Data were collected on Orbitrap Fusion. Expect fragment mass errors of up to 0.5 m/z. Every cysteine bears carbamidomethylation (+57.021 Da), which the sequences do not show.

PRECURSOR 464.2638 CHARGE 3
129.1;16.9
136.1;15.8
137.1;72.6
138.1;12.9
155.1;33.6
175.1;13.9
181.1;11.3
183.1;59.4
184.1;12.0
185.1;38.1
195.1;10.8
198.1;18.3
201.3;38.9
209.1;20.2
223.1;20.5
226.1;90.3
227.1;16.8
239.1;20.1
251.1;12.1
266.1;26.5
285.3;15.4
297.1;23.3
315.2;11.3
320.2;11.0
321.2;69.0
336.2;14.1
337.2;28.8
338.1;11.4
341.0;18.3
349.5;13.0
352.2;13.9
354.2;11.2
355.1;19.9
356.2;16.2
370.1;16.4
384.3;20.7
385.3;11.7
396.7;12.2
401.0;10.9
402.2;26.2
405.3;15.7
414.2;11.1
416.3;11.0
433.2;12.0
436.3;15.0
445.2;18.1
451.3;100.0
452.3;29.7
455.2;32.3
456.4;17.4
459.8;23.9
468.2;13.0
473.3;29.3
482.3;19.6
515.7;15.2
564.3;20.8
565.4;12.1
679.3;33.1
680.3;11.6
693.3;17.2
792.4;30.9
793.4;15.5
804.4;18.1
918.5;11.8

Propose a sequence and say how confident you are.
* K[Label:13C(6)15N(2)]GAHAPQELPQAK[Label:13C(6)15N(2)], probability 0.99

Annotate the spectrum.
451.3: y4 | 226.1: y2 | 137.1: y1-18 | 155.1: y1 | 455.2: b5-18 | 452.3: y4 13C | 473.3: b5 | 337.2: y3-17 | 402.2: b4 | 459.8: y8^2 | 564.3: y5 | 209.1: y2-17 | 445.2: a5 | 693.3: y6 | 336.2: y3-18 | 433.2: y4-18 | 918.5: y8 | 354.2: y3 | 414.2: b8^2

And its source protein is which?
Hypermethylated in cancer 2 protein (HIC2, Q96JB3), residues 183 to 195.

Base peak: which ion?
The ion y4 gives the peak at m/z 451.3; it corresponds to the last 4 residues (PQAK), charge 1+.

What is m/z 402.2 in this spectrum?
The ion b4 gives the peak at m/z 402.2; it corresponds to the first 4 residues (KGAH), charge 1+.

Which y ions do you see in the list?
y1, y2, y3, y4, y5, y6 and y8.